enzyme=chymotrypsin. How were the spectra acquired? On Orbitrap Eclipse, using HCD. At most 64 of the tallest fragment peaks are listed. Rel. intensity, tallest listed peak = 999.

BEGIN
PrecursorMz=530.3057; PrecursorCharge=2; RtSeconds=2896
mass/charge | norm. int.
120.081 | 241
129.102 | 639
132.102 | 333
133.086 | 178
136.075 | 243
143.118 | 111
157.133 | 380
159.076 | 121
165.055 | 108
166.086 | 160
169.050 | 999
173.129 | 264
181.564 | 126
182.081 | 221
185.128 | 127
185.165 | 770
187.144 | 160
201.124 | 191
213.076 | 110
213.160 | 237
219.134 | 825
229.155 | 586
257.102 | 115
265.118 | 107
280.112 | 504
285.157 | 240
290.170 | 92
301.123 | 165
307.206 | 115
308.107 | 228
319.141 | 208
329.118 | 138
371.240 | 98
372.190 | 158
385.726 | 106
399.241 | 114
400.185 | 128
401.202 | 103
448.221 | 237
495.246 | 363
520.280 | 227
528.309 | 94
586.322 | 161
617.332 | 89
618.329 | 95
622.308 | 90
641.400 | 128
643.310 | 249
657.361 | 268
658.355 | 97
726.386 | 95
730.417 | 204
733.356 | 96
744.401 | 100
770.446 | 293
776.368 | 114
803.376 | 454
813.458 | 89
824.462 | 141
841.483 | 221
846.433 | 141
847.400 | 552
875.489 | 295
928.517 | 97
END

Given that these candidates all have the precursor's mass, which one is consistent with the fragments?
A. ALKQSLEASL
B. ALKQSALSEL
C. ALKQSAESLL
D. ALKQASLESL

Option A.

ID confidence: secure, 99%
Labelled peaks: y1 = 132.102, a2 = 157.133, b2 = 185.128, y2-H2O = 201.124, y2 = 219.134, y3 = 290.170, b7++ = 385.726, y4-H2O = 401.202, b5 = 528.309, b6 = 641.400, b7 = 770.446, b8-NH3 = 824.462, b8 = 841.483, y8 = 875.489, b9 = 928.517